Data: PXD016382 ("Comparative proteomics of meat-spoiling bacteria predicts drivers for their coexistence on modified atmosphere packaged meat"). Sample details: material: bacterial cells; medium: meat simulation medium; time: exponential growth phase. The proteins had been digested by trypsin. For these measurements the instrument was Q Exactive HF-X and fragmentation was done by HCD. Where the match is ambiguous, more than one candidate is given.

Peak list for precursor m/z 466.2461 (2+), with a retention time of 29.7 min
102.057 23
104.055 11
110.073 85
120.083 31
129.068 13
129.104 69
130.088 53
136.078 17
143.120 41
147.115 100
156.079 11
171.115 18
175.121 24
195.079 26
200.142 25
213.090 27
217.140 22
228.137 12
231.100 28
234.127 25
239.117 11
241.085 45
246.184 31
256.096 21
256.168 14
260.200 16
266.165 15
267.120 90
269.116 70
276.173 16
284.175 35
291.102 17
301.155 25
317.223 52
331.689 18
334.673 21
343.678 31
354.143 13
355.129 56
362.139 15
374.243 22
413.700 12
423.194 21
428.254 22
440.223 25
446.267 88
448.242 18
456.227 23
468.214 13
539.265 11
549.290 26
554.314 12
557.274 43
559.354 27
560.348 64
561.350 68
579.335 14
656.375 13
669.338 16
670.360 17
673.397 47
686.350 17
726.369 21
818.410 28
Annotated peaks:
| m/z | ion |
|---|---|
| 147.115 | y1 |
| 246.184 | y2 |
| 317.223 | y3 |
| 446.267 | y4 |
| 559.354 | y5 |
| 673.397 | y6 |
| 129.104 | y1-H2O |
| 130.088 | y1-NH3 |
| 428.254 | y4-H2O |
| 656.375 | y6-NH3 |
| 241.085 | b2-H2O |
| 355.129 | b3-H2O |
| 468.214 | b4-H2O |
| 102.057 | a1 |
| 231.100 | a2 |
Best candidate: EENIEAVK (firm)
Formula: C39H66N10O16; Calculated monoisotopic mass: 930.4658 Da; Intensity explained: 34%; Bond coverage: 6 of 7; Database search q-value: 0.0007; Observed mass: 930.478 Da